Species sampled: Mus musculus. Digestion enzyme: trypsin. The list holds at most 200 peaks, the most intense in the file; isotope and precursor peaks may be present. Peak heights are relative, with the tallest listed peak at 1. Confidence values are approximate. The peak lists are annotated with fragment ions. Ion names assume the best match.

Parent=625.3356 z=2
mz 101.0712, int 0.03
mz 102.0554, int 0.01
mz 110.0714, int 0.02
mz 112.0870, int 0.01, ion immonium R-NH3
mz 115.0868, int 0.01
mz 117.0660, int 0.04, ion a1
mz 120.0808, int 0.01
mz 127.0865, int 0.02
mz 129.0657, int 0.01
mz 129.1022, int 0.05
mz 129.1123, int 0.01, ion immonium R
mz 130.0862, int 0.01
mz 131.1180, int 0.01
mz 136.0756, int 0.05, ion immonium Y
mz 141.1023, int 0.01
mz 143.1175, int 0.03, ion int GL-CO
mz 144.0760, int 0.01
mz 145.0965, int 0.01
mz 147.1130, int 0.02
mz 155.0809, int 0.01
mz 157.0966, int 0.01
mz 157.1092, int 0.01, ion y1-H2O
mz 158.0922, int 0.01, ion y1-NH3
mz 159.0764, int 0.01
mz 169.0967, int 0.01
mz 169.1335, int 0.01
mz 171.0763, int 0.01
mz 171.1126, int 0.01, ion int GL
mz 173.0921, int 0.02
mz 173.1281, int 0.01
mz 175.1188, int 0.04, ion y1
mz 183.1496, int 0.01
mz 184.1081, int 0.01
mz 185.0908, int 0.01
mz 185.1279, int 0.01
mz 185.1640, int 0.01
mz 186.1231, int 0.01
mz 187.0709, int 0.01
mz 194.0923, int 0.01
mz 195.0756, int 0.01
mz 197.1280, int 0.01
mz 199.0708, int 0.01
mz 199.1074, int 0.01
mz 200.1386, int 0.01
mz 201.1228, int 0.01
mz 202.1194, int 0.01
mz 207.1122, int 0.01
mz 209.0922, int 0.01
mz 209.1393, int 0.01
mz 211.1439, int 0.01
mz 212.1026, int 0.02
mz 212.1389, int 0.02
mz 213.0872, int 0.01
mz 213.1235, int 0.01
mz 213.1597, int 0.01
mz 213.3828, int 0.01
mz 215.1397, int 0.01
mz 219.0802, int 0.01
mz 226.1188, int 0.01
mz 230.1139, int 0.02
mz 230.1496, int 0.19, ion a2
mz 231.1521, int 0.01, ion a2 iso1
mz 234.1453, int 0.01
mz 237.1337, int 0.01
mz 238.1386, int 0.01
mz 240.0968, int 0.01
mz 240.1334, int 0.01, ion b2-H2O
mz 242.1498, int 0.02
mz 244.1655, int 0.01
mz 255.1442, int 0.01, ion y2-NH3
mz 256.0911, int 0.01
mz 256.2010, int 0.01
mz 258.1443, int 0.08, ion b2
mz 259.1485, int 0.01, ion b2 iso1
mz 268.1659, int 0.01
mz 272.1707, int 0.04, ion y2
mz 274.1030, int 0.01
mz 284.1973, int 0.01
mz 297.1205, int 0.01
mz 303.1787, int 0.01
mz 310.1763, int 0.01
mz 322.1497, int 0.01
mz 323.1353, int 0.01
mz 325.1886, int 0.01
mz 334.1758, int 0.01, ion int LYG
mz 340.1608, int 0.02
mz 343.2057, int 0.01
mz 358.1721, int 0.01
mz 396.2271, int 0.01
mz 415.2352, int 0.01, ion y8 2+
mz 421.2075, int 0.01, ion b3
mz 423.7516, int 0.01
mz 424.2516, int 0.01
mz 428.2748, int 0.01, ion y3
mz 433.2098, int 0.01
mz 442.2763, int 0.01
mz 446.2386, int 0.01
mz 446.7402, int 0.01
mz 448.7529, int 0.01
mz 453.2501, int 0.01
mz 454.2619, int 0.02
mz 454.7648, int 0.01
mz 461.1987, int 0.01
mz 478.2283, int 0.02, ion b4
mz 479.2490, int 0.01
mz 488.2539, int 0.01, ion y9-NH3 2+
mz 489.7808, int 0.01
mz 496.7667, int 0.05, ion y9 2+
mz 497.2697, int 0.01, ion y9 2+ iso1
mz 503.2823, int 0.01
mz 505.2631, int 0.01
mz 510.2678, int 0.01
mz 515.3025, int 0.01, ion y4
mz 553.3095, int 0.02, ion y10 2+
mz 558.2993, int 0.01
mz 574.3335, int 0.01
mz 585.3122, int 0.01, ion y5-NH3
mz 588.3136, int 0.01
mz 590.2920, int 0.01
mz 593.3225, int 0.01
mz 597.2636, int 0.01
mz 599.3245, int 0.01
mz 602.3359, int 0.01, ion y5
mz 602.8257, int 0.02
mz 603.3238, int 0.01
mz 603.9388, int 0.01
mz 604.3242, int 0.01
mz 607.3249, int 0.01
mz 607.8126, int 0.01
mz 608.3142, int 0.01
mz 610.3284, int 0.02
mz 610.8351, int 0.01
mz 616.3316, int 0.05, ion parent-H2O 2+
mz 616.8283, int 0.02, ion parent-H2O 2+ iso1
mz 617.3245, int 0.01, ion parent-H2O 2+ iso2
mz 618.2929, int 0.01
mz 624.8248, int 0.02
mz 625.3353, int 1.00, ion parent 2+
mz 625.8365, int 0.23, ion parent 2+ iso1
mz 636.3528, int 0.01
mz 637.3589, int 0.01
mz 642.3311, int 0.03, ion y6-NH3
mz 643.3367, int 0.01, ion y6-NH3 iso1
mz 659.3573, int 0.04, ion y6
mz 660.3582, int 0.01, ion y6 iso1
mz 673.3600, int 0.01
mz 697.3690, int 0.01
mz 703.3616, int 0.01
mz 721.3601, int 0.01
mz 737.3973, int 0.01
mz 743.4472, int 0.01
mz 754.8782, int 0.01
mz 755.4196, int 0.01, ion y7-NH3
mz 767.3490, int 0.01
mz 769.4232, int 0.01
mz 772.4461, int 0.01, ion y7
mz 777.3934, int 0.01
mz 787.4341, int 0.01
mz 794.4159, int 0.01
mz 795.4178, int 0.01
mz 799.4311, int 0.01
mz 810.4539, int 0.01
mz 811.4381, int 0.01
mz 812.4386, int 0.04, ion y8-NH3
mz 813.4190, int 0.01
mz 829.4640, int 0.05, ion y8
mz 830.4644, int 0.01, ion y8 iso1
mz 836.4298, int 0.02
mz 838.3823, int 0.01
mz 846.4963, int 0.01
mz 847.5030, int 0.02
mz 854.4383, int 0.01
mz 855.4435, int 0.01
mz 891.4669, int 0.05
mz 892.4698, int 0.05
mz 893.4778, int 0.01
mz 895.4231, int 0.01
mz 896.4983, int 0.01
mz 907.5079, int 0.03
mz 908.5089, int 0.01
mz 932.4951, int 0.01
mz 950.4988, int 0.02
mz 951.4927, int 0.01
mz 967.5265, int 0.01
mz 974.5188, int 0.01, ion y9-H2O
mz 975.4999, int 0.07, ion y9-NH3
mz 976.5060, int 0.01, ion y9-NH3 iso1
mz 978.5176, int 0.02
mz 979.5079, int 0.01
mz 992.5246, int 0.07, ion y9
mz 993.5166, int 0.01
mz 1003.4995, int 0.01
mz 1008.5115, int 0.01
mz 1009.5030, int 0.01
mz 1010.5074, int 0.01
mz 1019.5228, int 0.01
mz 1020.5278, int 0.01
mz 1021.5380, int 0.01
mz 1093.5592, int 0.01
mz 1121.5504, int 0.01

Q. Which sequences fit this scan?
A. [Carbamidomethyl]-SLYGLGSSRPR
How sure: 90%

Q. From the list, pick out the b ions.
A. b2, b3 and b4.